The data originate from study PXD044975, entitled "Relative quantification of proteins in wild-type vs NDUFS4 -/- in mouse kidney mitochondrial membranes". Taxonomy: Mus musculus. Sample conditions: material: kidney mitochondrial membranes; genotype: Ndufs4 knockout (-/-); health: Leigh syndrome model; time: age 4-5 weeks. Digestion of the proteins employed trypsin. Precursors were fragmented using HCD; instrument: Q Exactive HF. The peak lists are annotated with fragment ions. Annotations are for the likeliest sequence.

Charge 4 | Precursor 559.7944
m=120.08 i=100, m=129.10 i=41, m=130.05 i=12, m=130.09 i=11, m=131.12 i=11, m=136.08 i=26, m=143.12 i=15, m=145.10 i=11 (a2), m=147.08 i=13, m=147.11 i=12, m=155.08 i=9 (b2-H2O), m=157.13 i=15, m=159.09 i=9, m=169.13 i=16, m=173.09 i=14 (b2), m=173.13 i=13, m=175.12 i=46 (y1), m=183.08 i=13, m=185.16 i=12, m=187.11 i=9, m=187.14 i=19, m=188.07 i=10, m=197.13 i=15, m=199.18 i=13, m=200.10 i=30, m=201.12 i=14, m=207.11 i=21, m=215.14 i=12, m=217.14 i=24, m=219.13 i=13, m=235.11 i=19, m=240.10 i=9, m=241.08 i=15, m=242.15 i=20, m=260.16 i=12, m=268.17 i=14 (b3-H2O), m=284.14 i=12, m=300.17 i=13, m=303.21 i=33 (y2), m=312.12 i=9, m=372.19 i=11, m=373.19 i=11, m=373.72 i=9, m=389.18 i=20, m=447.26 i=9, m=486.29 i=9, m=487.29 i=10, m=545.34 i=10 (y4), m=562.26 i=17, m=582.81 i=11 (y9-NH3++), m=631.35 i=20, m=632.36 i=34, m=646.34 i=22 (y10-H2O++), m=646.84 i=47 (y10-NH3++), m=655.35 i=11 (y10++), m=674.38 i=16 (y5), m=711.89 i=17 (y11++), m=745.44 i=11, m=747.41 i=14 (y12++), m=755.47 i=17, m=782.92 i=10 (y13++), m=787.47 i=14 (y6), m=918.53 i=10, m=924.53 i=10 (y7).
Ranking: {"ATLQEEAAIQQEHLEELKR": "secure, 99%"}
Molecular formula: C95H158N28O34
Calculated mass: 2235.1495 Da
Precursor error: -0.5 ppm
Backbone bonds with an ion: 11 of 18
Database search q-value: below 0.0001
Source protein: Mitochondrial proton/calcium exchanger protein (Letm1, Q9Z2I0)
Location: 467-485
Protein's organism: Mus musculus
Precursor neutral mass: 2235.148 Da
Cleavage: one end was not made by the enzyme
Residues whose order the peaks leave open: A1-T2, L3-E6, Q10-E12, E16-L17